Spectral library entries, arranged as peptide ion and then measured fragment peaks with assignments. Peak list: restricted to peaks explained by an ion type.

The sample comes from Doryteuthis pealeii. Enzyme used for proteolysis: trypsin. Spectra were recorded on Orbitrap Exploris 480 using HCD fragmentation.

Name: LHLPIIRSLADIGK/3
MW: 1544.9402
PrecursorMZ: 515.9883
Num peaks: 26
159.113 5 y3^2
173.129 2 int. SL-CO
183.149 8 int. LP-CO
186.124 11 y2-H2O
187.108 5 y2-NH3
201.123 3 int. SL
204.134 43 y2
211.144 6 int. LP
223.155 43 a2
251.150 100 b2
317.219 24 y3
324.228 2 int. LPI
346.225 3 b3-H2O
364.234 22 b3
432.245 2 y4
478.293 6 y13^3
480.328 2 int. PIIR
583.356 2 y11-NH3^2
591.864 33 y11^2
648.407 11 y12^2
680.446 2 int. PIIRSL
859.494 2 y8
972.584 4 y9
1085.662 3 y10
1182.721 7 y11
1229.736 2 b11
Reliability: 99%

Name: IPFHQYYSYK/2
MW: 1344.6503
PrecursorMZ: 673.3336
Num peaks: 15
147.113 100 y1
183.149 37 a2
211.144 29 b2
310.176 15 y2
382.187 13 int. PFH
397.209 19 y3
494.730 33 y7^2
568.264 14 y8^2
616.791 32 y9^2
723.336 18 y5
834.366 11 y6-NH3
851.394 23 y6
988.453 30 y7
1135.522 18 y8
1232.575 10 y9
Reliability: 99%

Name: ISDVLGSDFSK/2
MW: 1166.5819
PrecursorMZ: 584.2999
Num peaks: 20
129.102 90 y1-H2O
130.086 47 y1-NH3
147.113 77 y1
173.129 85 a2
183.113 19 b2-H2O
201.124 60 b2
234.145 36 y2
298.140 37 b3-H2O
302.135 29 int. SDV
316.150 73 b3
373.172 18 int. LGSD
381.214 39 y3
387.224 25 a4
415.218 15 b4
496.240 18 y4
640.294 100 y6
753.377 83 y7
852.446 28 y8
967.473 41 y9
1054.505 54 y10
Reliability: 99%